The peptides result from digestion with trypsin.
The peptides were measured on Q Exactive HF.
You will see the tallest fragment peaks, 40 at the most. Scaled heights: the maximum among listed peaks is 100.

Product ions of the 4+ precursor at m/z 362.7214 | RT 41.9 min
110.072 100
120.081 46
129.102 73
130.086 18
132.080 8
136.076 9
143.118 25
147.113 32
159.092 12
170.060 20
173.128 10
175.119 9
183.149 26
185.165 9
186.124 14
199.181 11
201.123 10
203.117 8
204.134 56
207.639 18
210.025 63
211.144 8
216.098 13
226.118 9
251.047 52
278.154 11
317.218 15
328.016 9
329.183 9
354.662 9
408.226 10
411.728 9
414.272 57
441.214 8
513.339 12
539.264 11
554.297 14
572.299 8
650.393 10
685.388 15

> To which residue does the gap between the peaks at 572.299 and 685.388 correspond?
The spacing comes out at 113.089. That corresponds to leucine or isoleucine (L/I), residue mass 113.084.

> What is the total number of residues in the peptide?
The peptide has 13 residues.

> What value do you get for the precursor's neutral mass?
Neutral mass: 1446.856 Da; formula: (m/z − 1.00728) × 4.

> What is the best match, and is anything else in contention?
LDKTNIIHVPIGK
Probability: 99%

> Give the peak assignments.
- 110.072: immonium H
- 129.102: y1-H2O
- 414.272: y4
- 204.134: y2
- 147.113: y1
- 183.149: internal-PI-CO
- 130.086: y1-NH3
- 207.639: y4++
- 317.218: y3
- 685.388: b6
- 186.124: y2-H2O
- 554.297: b5-H2O
- 216.098: internal-TN
- 513.339: y5
- 650.393: y6
- 201.123: a2
- 329.183: internal-TNI
- 211.144: internal-PI
- 572.299: b5

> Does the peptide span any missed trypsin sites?
Count: 1. Location: after K3.

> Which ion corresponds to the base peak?
The peak at m/z 110.072 is assigned to immonium H, which represents the immonium ion of histidine.

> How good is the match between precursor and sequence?
m/z calculated: 362.7212. Resulting error: +0.4 ppm.

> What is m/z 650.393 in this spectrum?
m/z 650.393 is identified as y6, representing the last 6 residues (HVPIGK), charge 1+.